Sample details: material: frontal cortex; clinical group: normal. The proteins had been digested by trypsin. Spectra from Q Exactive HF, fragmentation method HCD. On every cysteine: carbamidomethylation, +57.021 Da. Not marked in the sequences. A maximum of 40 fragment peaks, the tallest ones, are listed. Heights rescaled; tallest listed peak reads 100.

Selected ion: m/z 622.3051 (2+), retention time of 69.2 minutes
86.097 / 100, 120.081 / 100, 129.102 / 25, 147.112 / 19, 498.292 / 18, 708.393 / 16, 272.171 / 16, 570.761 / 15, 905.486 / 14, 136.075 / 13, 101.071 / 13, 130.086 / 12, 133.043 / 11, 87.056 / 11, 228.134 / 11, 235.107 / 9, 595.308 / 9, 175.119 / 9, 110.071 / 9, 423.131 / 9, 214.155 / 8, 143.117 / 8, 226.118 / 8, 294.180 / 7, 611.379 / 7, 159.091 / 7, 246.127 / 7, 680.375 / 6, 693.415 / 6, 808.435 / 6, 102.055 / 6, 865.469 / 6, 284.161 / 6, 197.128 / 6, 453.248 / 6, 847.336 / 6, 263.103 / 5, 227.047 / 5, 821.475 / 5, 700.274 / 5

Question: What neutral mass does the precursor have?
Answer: Result 1242.596 Da; calc: (m/z − 1.00728) × 2.

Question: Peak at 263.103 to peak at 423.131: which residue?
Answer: Observed 160.028, residue mass 160.031, matched to cysteine (C) with carbamidomethylation.

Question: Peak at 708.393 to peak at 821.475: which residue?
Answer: It works out to 113.082, which fits leucine or isoleucine (L/I) (residue mass 113.084).

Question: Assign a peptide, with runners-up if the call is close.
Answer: {"FDCIITEFAK": "firm"}

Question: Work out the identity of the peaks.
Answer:
147.11  y1
595.31  y5
708.39  y6
821.48  y7
263.10  b2
423.13  b3
129.10  y1-H2O
130.09  y1-NH3
235.11  a2
86.10  immonium L/I
102.06  immonium E
120.08  immonium F
133.04  immonium C(cam)

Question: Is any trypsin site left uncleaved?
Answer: None.

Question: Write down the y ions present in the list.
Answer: y1, y5, y6 and y7.

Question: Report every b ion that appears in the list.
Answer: b2 and b3.